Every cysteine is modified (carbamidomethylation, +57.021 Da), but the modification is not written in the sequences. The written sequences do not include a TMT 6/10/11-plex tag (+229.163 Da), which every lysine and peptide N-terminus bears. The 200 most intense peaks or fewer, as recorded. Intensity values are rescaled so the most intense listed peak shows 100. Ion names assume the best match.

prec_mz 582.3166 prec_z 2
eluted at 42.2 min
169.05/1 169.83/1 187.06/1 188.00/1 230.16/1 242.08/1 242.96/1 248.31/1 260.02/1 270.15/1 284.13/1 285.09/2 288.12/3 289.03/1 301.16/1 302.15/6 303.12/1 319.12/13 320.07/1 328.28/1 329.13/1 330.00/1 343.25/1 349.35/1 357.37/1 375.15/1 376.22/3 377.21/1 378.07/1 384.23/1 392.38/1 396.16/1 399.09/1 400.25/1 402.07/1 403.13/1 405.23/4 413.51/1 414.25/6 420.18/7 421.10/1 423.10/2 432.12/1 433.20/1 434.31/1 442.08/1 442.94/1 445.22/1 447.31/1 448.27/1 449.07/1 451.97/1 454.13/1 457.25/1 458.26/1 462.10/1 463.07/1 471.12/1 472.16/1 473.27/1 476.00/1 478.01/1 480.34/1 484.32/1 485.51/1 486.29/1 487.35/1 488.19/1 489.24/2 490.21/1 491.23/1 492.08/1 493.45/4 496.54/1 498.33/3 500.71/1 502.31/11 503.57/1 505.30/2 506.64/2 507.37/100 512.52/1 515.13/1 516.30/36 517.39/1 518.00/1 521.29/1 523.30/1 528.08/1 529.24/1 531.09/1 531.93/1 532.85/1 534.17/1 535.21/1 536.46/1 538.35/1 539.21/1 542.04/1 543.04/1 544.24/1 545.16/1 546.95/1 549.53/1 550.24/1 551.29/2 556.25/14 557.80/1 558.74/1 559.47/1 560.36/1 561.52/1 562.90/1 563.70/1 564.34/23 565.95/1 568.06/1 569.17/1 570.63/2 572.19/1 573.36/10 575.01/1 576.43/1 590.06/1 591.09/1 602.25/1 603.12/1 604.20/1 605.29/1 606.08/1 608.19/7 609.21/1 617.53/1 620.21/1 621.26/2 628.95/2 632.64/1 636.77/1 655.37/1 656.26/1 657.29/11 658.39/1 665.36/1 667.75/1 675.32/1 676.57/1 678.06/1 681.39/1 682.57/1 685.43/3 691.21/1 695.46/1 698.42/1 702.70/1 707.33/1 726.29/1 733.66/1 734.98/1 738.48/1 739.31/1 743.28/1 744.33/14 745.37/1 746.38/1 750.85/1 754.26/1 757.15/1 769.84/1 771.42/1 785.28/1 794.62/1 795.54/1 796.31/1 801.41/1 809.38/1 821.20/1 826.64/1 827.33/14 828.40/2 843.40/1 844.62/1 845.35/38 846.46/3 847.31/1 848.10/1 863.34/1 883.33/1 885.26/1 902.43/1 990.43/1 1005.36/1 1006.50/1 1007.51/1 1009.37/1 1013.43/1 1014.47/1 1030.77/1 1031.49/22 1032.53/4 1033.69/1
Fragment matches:
y2-NH3+	302.15
y2+	319.12
y3+	420.18
y3+ iso1	421.10
y4+	507.37
b3+	556.25
parent-H2O++	573.36
y5+	608.19
y5+ iso1	609.21
b4+	657.29
b4+ iso1	658.39
b5+	744.33
b5+ iso1	745.37
b6-H2O+	827.33
b6+	845.35
b6+ iso1	846.46
b7+	1031.49
b7+ iso1	1032.53
Sequence: LNVTSTWN
Estimated probability: 0.99
PTMs: only the fixed ones
Formula: C49[13C]4H83N12[15N]O16
Share of listed intensity explained: 60%
Backbone bonds with an ion: 5 of 7
Observed mass: 1162.619 Da
Residues whose order the peaks leave open: L1-V3

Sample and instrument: Source organism: Homo sapiens. The sample: material: cells (streptavidin-enriched proximity-labeled proteins); genotype: doxycycline-inducible AT1R-APEX overexpression; extract: biotin-streptavidin enrichment; method: TMT multiplexed labeling, Orbitrap. Proteins were cut into peptides with trypsin. The peptide ions were fragmented by CID. The fragment scans are low resolution (about ±0.5 m/z).